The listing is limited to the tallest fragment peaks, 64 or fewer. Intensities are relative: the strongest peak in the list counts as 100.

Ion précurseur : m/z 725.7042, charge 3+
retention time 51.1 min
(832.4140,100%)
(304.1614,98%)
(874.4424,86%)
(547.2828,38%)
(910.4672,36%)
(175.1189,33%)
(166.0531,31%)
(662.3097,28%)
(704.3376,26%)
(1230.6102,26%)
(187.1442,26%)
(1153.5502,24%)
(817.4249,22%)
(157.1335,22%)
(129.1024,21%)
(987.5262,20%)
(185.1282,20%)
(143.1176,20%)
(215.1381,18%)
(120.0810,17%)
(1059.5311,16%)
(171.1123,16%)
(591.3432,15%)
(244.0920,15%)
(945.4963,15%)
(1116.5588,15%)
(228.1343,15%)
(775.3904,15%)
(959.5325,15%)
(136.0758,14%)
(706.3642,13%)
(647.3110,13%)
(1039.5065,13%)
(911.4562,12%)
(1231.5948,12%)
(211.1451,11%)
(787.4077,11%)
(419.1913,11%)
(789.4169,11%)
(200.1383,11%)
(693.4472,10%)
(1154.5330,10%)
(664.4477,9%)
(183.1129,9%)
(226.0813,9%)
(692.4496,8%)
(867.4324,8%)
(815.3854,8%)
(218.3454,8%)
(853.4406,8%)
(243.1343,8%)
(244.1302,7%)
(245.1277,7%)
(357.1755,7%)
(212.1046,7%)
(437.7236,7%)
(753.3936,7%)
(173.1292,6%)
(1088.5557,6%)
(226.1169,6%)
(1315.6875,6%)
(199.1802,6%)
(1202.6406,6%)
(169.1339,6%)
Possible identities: {"RPYTEGLGLENIGIDKDER": "99%"}
PTMs: none | Elemental formula: C93H151N27O33 | Monoisotopic mass: 2174.0968 Da | Backbone bonds with an ion: 14 of 18 | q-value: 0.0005 | Observed mass: 2174.091 Da
Fragment assignments:
mz,ion
832.4140,y7
304.1614,y2
874.4424,b8
547.2828,y4
175.1189,y1
662.3097,y5
704.3376,b6
1230.6102,b11
817.4249,b7
987.5262,b9
143.1176,int. GL-CO
215.1381,int. LE-CO
1059.5311,y9
171.1123,int. GL
244.0920,int. EN
945.4963,y8
1116.5588,b10
228.1343,int. NI
775.3904,y6
959.5325,a9
136.0758,immonium Y
647.3110,b5
419.1913,y3
200.1383,int. NI-CO
226.0813,int. EN-H2O
815.3854,y7-NH3
243.1343,int. LE
244.1302,int. DK
357.1755,int. LEN
437.7236,b8(2+)

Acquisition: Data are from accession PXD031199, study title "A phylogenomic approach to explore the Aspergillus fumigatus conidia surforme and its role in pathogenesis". Sample conditions: material: conidial surface peptides (trypsin shaving); medium: potato dextrose agar. enzyme=trypsin. Instrument for these spectra: Q Exactive HF.